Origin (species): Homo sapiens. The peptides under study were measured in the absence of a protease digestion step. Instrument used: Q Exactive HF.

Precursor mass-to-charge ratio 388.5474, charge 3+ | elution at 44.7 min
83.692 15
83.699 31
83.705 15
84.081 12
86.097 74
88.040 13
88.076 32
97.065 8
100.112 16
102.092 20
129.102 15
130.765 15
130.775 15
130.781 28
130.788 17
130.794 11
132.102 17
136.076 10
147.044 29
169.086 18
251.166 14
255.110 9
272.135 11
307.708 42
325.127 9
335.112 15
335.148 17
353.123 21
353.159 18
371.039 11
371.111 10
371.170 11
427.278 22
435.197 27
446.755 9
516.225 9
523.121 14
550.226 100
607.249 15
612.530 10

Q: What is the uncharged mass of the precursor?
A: Evaluating 3 × (m/z − 1.00728) gives 1162.620 Da.

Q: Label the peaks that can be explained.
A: 132.102 is y1 +L | 307.708 is y5++ | 446.755 is y7++ +YD | 272.135 is b2 +DR | 435.197 is b3 +Y | 550.226 is b4 +D | 607.249 is b5 +G | 427.278 is y3-NH3 | 255.110 is b2-NH3 | 88.040 is a1 | 86.097 is immonium L/I | 136.076 is immonium Y

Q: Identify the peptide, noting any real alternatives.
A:
- DRYDGLRRL (very high, 99%)

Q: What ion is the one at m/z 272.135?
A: It is b2 at m/z 272.135: the first 2 residues (DR), charge 1+.